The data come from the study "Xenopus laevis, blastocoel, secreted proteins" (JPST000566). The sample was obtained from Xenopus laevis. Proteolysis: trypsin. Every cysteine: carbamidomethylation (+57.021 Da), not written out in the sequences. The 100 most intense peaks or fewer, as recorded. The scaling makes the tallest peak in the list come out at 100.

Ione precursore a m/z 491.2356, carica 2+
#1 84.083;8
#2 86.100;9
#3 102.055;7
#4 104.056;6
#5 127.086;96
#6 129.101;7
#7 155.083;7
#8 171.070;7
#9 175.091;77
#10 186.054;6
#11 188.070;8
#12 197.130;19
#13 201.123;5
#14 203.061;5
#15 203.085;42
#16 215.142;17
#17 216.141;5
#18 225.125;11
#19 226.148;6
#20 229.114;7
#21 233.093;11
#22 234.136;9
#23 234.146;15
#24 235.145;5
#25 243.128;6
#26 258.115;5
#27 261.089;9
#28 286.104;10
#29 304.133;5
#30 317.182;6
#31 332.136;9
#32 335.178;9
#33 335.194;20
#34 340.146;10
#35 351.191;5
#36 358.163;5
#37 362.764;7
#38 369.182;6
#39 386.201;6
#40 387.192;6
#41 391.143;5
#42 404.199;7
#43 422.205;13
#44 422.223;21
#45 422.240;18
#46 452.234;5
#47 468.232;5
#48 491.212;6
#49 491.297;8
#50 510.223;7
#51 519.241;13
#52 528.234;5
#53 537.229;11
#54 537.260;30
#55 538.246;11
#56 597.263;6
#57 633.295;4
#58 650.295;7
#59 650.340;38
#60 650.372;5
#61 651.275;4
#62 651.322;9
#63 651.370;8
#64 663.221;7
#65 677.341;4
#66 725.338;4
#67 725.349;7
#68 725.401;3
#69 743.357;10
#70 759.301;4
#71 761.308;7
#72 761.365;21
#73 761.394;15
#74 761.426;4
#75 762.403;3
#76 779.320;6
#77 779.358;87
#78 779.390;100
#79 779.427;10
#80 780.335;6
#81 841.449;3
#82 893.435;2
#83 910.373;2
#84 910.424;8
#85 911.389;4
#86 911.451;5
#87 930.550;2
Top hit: AMELDSTSK
Confidence: almost certain, 99%
Mods: none | Monoisotopic mass: 980.4485 Da | Explained intensity: 43% | Backbone bonds with an ion: 7 of 8
Marked peaks: 779.39 (y(7)), 175.09 (a(2)), 203.09 (b(2)), 650.34 (y(6)), 537.26 (y(5)), 422.22 (y(4)), 761.37 (y(7)-18), 335.19 (y(3)), 234.15 (y(2)), 519.24 (y(5)-18), 332.14 (b(3)), 86.10 (immonium L/I), 910.42 (y(8)), 84.08 (immonium K-17), 129.10 (y(1)-18), 102.06 (immonium E), 104.06 (immonium M), 317.18 (y(3)-18), 358.16 (internal-ELD), 216.14 (y(2)-18), 304.13 (a(3)), 391.14 (internal-DSTS), 235.15 (y(2)+i)